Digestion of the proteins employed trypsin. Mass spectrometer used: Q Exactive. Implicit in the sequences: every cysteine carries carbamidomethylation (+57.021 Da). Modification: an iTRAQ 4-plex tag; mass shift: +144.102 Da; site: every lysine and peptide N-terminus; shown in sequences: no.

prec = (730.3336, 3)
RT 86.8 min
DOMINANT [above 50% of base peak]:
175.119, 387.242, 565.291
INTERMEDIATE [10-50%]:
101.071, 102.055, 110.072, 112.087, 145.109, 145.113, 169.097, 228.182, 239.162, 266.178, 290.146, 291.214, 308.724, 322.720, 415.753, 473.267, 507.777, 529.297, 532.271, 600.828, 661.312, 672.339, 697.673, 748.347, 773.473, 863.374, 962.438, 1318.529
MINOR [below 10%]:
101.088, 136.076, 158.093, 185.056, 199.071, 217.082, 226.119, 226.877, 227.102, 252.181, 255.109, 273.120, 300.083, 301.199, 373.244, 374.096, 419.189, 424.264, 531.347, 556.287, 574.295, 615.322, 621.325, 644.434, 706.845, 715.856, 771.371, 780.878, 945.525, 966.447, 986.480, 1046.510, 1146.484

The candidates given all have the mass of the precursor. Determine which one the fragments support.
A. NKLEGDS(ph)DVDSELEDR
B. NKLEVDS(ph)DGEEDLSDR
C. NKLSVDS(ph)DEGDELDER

A, peptide NKLEGDS(ph)DVDSELEDR.

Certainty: high
Fragment assignments:
175.119: y(1)
290.146: y(2)
419.189: y(3)
532.271: y(4)
661.312: y(5)
748.347: y(6)
863.374: y(7)
962.438: y(8)
531.347: b(2)
266.178: b(2)++
644.434: b(3)
322.720: b(3)++
773.473: b(4)
387.242: b(4)++
415.753: b(5)++
945.525: b(6)
473.267: b(6)++
158.093: y(1)-NH3
273.120: y(2)-NH3
1146.484: y(10)-H3PO4
1318.529: y(12)-H3PO4
507.777: b(7)-H3PO4++
565.291: b(8)-H3PO4++
672.339: b(10)-H3PO4++
715.856: b(11)-H3PO4++
697.673: precursor-H3PO4+++
199.071: int(SE-H2O)
217.082: int(SE)
102.055: Imm-E
112.087: Imm-R-NH3
145.109: whole tag